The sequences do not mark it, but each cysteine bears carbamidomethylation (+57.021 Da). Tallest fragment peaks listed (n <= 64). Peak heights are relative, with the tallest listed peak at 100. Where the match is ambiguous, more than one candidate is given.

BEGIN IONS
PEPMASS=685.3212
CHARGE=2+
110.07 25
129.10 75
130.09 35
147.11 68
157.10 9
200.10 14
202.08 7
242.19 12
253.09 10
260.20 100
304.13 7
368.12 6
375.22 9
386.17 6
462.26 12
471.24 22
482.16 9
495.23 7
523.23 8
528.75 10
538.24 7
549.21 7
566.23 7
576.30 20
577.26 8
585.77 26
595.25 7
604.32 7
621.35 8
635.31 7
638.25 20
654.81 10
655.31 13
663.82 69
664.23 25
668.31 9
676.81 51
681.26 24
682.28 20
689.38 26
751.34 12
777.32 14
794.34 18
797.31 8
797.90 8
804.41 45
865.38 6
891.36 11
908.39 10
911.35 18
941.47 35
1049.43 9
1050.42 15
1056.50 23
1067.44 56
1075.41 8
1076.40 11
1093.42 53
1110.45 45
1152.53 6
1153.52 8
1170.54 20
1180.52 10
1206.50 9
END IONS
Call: [Acetyl]-GVN[Deamidated]DHDINSDLK
ID confidence: moderate, 80%
Other possibilities: [Acetyl]-GVNDHDINSDLK at M+1 [very low, 10%]
Either deamidation, or the instrument picked a heavier isotope.
Peak labels, assuming the first:
110.07: H immonium
129.10: y1-18
130.09: y1-17
147.11: y1
202.08: int(NS)
242.19: y2-18
253.09: int(DH)
260.20: y2
368.12: int(N[Deamidated]DH)
375.22: y3
462.26: y4
471.24: y8^2
528.75: y9^2
576.30: y5
577.26: y10-18^2
676.81: prec-17^2
689.38: y6
804.41: y7
941.47: y8
1056.50: y9
1110.45: b10
1153.52: y10-18
1206.50: b11-17

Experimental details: The sample under study is from Borreliella burgdorferi. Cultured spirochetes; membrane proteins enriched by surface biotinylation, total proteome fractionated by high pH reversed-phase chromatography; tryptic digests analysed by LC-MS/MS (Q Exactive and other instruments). The sample: run type: fraction series; strain: B31-5A4; extract: total proteome, high pH reversed-phase fractionation; fraction: fraction 6.